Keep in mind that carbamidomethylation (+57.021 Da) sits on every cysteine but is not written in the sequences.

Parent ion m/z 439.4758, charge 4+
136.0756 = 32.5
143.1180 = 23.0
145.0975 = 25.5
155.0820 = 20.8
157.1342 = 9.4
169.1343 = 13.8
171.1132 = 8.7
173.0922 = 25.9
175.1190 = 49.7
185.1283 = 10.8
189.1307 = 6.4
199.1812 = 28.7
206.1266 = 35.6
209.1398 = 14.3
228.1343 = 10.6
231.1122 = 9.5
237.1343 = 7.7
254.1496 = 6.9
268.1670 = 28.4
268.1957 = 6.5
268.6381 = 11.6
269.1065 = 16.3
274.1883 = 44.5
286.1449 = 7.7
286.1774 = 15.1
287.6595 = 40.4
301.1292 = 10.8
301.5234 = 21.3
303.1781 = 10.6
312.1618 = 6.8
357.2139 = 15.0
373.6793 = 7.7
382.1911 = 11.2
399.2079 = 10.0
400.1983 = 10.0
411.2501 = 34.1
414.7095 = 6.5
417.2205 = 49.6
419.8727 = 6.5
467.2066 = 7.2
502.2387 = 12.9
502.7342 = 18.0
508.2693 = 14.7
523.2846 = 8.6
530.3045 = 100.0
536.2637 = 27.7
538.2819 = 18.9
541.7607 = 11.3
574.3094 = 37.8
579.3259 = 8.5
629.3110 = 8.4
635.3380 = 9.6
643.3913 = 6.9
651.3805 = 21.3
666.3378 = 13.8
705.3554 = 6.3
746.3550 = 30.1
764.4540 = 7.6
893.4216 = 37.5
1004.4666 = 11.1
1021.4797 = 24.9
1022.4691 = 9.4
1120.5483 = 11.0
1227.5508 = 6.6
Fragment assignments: 175.1190 is y1 +R; 274.1883 is y2 +V; 411.2501 is y3 +H; 206.1266 is y3(2+); 574.3094 is y4 +Y; 287.6595 is y4(2+); 746.3550 is y6 +GD; 373.6793 is y6(2+); 893.4216 is y7 +F; 1021.4797 is y8 +Q; 1120.5483 is y9 +V; 629.3110 is y10(2+) +H; 419.8727 is y10(3+); 414.7095 is y14(4+); 254.1496 is b3 +VPG; 635.3380 is b6 +LMH; 1004.4666 is y8-17; 502.2387 is y8-18(2+); 502.7342 is y8-17(2+); 169.1343 is a2; 143.1180 is internal GL-28; 155.0820 is internal PG; 171.1132 is internal GL; 209.1398 is internal HV-28; 228.1343 is internal VQ; 237.1343 is internal HV; 268.1670 is internal PGL; 269.1065 is internal MH; 301.1292 is internal YH; 382.1911 is internal LMH; 399.2079 is internal PGLM; 400.1983 is internal YHV; 536.2637 is internal PGLMH; 136.0756 is immonium Y
Sequence: VPGLMHVQFGDYHVR
Confidence: confident
Precursor error: +1.1 ppm
Explained intensity: 58%
Bonds covered: 11 of 14
Protein match: Inositol-3-phosphate synthase (OGH68_18540, A0ABY6I8E6)
Location: 34-48
Apparently also in the isolation window: TALAVDTIINQR (3+), giving 173.0922 is b2; 286.1774 is b3; 303.1781 is y2; 357.2139 is b4; 417.2205 is y3; 530.3045 is y4; 643.3913 is y5

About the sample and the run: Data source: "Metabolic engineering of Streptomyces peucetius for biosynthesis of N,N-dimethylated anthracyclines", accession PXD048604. Source species: Streptomyces peucetius subsp. caesius. Protease for the digest: trypsin. Acquisition details: instrument Q Exactive HF, fragmentation HCD.